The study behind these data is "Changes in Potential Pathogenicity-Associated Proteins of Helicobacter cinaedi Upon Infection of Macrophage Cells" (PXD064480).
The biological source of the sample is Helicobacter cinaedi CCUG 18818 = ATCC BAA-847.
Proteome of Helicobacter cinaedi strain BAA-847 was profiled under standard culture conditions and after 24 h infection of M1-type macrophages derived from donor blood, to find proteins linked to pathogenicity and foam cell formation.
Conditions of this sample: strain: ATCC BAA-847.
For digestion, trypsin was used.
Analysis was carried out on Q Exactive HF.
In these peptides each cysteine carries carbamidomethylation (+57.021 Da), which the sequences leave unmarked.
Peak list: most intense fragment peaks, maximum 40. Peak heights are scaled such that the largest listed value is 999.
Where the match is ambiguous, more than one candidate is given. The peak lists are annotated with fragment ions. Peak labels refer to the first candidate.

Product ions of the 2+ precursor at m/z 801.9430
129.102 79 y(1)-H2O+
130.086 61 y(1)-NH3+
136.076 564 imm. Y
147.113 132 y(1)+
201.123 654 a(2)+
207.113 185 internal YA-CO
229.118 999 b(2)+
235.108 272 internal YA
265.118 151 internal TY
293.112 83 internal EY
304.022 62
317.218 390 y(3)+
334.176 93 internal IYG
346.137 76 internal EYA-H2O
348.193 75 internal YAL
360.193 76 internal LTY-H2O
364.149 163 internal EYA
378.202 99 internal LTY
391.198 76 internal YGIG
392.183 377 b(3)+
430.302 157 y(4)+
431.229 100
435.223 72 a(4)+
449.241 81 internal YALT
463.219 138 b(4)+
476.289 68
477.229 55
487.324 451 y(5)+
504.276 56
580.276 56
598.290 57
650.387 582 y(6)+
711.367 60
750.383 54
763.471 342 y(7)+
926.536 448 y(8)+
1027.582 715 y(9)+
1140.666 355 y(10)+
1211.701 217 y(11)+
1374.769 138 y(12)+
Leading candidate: VEYALTYIYGIGLK (0.99)
PTMs: none
Molecular formula: C78H119N15O21
Share of listed intensity explained: 94%
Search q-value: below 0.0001
Protein's organism: Helicobacter cinaedi